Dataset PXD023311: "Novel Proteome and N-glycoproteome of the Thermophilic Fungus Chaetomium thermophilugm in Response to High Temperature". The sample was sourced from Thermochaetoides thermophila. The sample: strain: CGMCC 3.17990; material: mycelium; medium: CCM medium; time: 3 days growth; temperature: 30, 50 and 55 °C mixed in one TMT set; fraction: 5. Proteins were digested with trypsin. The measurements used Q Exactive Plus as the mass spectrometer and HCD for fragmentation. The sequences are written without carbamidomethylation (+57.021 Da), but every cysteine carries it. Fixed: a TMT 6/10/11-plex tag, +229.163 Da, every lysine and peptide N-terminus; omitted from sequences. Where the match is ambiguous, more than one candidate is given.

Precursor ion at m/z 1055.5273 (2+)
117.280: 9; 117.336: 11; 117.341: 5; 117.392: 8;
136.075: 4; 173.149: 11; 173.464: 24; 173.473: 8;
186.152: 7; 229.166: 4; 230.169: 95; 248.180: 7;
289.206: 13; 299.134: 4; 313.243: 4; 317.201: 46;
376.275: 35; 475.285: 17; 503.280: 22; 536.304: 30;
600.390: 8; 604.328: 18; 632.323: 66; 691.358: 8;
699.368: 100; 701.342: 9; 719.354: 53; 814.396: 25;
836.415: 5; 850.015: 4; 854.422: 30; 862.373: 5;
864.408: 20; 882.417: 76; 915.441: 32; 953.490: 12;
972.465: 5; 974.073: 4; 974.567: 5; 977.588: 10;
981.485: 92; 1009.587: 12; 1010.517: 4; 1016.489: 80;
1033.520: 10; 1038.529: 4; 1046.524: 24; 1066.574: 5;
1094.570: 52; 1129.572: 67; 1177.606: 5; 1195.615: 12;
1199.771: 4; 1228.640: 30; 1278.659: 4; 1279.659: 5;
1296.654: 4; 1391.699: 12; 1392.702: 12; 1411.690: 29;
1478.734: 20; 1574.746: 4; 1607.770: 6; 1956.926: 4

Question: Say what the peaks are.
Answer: 376.275: y1 +K | 536.304: y2 +C | 699.368: y3 +Y | 814.396: y4 +D | 915.441: y5 +T | 1016.489: y6 +T | 1129.572: y7 +I | 1228.640: y8 +V | 1391.699: y9 +Y | 1478.734: y10 +S | 1607.770: y11 +E | 317.201: b1 +S | 503.280: b2 +W | 632.323: b3 +E | 719.354: b4 +S | 882.417: b5 +Y | 981.485: b6 +V | 1094.570: b7 +I | 1195.615: b8 +T | 1296.654: b9 +T | 1411.690: b10 +D | 1574.746: b11 +Y | 701.342: b4-H2O | 864.408: b5-H2O | 1177.606: b8-H2O | 1278.659: b9-H2O | 289.206: a1 | 475.285: a2 | 604.328: a3 | 691.358: a4 | 854.422: a5 | 953.490: a6 | 1066.574: a7 | 1046.524: precursor-H2O^2 | 136.075: Y immonium | 230.169: cleaved tag | 1279.659: b9-H2O+i | 1392.702: y9+i

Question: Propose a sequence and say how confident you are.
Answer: SWESYVITTDYCK 99%

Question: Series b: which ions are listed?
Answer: b1, b2, b3, b4, b5, b6, b7, b8, b9, b10 and b11.

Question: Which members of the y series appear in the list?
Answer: y1, y2, y3, y4, y5, y6, y7, y8, y9, y10 and y11.